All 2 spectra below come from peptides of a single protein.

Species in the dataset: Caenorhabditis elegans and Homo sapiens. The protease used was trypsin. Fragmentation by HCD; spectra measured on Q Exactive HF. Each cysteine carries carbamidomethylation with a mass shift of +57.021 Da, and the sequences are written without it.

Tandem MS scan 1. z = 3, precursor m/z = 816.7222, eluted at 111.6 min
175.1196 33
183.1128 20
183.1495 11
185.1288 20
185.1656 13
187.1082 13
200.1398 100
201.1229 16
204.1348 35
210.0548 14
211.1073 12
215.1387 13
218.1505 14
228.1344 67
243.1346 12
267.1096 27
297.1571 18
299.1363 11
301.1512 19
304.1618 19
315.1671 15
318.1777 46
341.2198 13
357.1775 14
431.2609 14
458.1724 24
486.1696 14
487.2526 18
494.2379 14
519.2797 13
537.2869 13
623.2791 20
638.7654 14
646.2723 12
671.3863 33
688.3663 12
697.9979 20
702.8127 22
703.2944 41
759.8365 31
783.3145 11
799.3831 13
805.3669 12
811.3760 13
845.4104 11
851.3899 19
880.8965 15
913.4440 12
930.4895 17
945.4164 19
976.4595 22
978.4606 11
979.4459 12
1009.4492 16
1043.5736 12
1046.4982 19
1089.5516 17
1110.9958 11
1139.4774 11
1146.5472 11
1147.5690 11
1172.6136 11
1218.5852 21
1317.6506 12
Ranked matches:
#1 NLEHELDQCHELLEEQINGK [firm]
Annotation: 187.1082 (y2-NH3), 200.1398 (a2), 204.1348 (y2), 211.1073 (b2-NH3), 215.1387 (int(LE-CO)), 228.1344 (b2), 243.1346 (int(LE)), 267.1096 (int(EH)), 301.1512 (y3-NH3), 318.1777 (y3), 357.1775 (b3), 431.2609 (y4), 494.2379 (b4), 623.2791 (b5), 638.7654 (b10^2+), 688.3663 (y6), 697.9979 (y17^3+), 703.2944 (b11^2+), 759.8365 (b12^2+), 799.3831 (y13^2+), 851.3899 (b7), 880.8965 (b14^2+), 913.4440 (y15^2+), 930.4895 (y8), 945.4164 (b15^2+), 979.4459 (b8), 1009.4492 (b16^2+), 1043.5736 (y9), 1046.4982 (y17^2+), 1139.4774 (b9), 1172.6136 (y10)

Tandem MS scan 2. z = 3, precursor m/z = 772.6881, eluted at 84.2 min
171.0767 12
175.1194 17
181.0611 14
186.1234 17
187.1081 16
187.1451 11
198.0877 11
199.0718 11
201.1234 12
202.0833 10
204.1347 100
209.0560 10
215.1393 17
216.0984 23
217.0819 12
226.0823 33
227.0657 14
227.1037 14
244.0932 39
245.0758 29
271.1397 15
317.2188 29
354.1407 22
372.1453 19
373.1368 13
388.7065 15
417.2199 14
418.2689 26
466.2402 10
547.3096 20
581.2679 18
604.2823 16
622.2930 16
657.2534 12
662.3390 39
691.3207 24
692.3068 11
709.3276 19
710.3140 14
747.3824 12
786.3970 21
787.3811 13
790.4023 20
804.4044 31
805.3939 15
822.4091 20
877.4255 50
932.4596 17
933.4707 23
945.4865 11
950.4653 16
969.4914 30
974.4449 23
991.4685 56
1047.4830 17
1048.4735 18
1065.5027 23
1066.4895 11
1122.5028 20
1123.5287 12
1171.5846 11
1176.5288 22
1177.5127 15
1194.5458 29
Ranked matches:
#1 ENQIHSLQDEMNSQDETIGK [firm]
Annotation: 186.1234 (y2-H2O), 187.1081 (y2-NH3), 187.1451 (int(TI-CO)), 201.1234 (y4-NH3^2+), 202.0833 (int(NS)), 204.1347 (y2), 215.1393 (int(TI)), 216.0984 (a2), 217.0819 (int(DE-CO)), 226.0823 (b2-H2O), 227.0657 (b2-NH3), 244.0932 (b2), 245.0758 (int(DE)), 317.2188 (y3), 354.1407 (b3-H2O), 372.1453 (b3), 373.1368 (int(QDE)), 418.2689 (y4), 466.2402 (int(QIHS)), 547.3096 (y5), 604.2823 (b5-H2O), 622.2930 (b5), 662.3390 (y6), 691.3207 (b6-H2O), 692.3068 (b6-NH3), 709.3276 (b6), 790.4023 (y7), 804.4044 (b7-H2O), 805.3939 (b7-NH3), 822.4091 (b7), 877.4255 (y8), 932.4596 (b8-H2O), 950.4653 (b8), 974.4449 (y9-NH3), 991.4685 (y9), 1047.4830 (b9-H2O), 1048.4735 (b9-NH3), 1065.5027 (b9), 1122.5028 (y10), 1176.5288 (b10-H2O), 1177.5127 (b10-NH3), 1194.5458 (b10)

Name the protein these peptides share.
Myosin-1 (myo-1, P02567, Caenorhabditis elegans).